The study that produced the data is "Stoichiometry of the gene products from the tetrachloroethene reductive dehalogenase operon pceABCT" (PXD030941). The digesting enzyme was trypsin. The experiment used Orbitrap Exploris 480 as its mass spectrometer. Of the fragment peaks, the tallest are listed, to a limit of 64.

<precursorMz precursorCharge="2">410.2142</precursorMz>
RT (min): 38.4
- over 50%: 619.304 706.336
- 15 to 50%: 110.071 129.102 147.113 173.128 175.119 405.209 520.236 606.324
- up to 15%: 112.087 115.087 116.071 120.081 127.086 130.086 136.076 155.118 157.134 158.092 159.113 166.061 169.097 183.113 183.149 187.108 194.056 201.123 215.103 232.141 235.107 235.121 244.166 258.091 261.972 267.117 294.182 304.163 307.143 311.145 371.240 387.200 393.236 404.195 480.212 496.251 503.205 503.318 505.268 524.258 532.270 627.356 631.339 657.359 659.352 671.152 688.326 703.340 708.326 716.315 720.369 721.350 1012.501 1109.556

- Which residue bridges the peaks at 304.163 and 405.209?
  For a gap of 101.046, the match is threonine (T), with residue mass 101.048.

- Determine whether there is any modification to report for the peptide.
  None to report.

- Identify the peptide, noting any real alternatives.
  LSVDTER, secure

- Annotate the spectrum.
  112.087 is imm(R-NH3) | 158.092 is y1-NH3+ | 159.113 is int SV-CO | 169.097 is int SV-H2O | 173.128 is a2+ | 175.119 is y1+ | 183.113 is b2-H2O+ | 187.108 is int SV | 201.123 is b2+ | 215.103 is int VD | 304.163 is y2+ | 387.200 is y3-H2O+ | 405.209 is y3+ | 503.205 is y4-NH3+ | 520.236 is y4+ | 619.304 is y5+ | 688.326 is y6-H2O+ | 706.336 is y6+

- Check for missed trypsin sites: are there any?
  No, none.

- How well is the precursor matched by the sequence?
  Against the calculated m/z of 410.2140, the error is +0.5 ppm.